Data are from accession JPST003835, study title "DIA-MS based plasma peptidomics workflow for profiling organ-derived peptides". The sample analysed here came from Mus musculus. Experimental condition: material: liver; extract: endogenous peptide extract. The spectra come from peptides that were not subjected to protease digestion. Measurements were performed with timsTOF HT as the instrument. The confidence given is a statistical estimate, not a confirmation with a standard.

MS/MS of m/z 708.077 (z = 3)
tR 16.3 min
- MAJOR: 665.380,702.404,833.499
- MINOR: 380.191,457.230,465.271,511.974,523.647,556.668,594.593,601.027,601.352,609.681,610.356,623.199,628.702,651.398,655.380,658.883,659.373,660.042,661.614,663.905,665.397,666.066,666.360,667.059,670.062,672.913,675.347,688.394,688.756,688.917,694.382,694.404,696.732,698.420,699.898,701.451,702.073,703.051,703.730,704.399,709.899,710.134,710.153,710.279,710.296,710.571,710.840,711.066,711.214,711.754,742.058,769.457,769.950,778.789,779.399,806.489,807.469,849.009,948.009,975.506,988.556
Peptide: NWRPPQPVKGRVVRASFK
Match confidence: 0.90
Modifications: none | Matched intensity: 32% | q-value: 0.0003 | From protein: Carbonic anhydrase 3 (Ca3, P16015) | Species: Mus musculus
Assignments: 702.404 is precursor-NH3+++ | 833.499 is y15++ | 457.230 is b3+ | 702.073 is precursor-H2O+++ | 779.399 is b6+ | 699.898 is b12-NH3++ | 670.062 is y17+++ | 806.489 is y7+ | 663.905 is y12-NH3++ | 975.506 is b8+ | 988.556 is b17++